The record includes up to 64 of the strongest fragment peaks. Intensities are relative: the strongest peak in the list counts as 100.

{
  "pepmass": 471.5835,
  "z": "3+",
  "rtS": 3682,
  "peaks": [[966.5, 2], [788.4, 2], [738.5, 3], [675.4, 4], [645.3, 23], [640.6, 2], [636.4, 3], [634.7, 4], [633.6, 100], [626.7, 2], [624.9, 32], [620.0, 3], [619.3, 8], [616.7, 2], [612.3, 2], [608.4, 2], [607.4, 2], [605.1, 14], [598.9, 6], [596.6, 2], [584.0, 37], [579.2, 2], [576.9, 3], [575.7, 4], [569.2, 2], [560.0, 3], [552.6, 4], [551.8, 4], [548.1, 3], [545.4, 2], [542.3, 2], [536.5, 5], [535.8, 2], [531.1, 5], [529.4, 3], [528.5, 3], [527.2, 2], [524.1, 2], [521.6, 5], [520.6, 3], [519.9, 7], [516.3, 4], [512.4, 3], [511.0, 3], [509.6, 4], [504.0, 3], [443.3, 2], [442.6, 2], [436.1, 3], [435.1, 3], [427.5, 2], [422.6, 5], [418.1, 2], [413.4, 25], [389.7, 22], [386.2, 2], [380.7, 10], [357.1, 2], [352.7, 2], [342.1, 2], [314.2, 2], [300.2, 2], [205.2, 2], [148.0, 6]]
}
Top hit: FGNKPMILHQVE
Estimated confidence: 0.99
Modified residues: none; Formula: C64H101N17O17S; Error: +0.3 ppm; Explained intensity: 46%; Bond coverage: 7 of 11; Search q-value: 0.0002; Observed mass: 1411.729 Da; Residues whose order the peaks leave open: F1-G2, N3-K4, P5-M6, L8-H9
Fragment ions:
- y1, 148.0
- b2, 205.2
- y3-H2O, 357.1
- b10 3+, 389.7
- b9 2+, 519.9
- b10 2+, 584.0
- y10 2+, 605.1
- y11 2+ or b11 2+, 633.6
- b6, 675.4
- y6, 738.5
- b7, 788.4
- y8, 966.5

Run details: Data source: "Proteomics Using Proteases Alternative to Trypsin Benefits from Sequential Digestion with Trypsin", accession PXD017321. The sample was obtained from Schizosaccharomyces pombe OY26. Cells lysed in RIPA with protease inhibitors, short in-gel run on 4-12% Bis-Tris gel, reduction/alkylation, in-gel digestion (AspN or GluC, 16 h), C18 StageTip desalting; nanoLC C18 110 min gradient, Orbitrap Elite, top-20 CID in ion trap. Experimental condition: strain: oy26; material: whole cell lysate; extract: in-gel digest with GluC. Protein digestion was performed with Glu-C. Setup: LTQ Orbitrap Elite, CID. MS2 resolution: low (0.5 m/z tolerance).